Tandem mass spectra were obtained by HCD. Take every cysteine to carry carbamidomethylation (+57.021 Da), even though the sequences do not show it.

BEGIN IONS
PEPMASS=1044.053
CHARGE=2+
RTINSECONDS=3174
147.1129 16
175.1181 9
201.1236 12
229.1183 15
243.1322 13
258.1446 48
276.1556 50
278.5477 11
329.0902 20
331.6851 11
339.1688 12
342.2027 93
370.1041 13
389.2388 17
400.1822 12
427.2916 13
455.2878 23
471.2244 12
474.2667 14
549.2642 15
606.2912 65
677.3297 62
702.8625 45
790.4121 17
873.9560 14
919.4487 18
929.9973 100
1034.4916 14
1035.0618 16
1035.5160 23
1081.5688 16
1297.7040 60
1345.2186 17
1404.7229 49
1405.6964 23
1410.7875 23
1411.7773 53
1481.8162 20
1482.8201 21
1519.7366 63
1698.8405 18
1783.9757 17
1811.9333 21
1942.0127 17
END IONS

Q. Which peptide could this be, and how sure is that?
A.
1) IDILLDTIRDEIAGCIEK (99%)

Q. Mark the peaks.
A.
147.1129,y1
201.1236,a2
229.1183,b2
243.1322,internal EI
258.1446,y2-H2O
276.1556,y2
342.2027,b3
389.2388,y3
427.2916,a4
455.2878,b4
549.2642,y4
606.2912,y5
677.3297,y6
702.8625,y12++
790.4121,y7
919.4487,y8
929.9973,y16++
1034.4916,y9
1035.0618,parent-H2O++
1297.7040,b11
1404.7229,y12
1410.7875,b12
1481.8162,b13
1482.8201,b13 M+1
1519.7366,y13
1811.9333,b16

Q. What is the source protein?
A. 26S proteasome non-ATPase regulatory subunit 8 (PSMD8, P48556), residues 260 to 277.

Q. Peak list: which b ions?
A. b2, b3, b4, b11, b12, b13 and b16.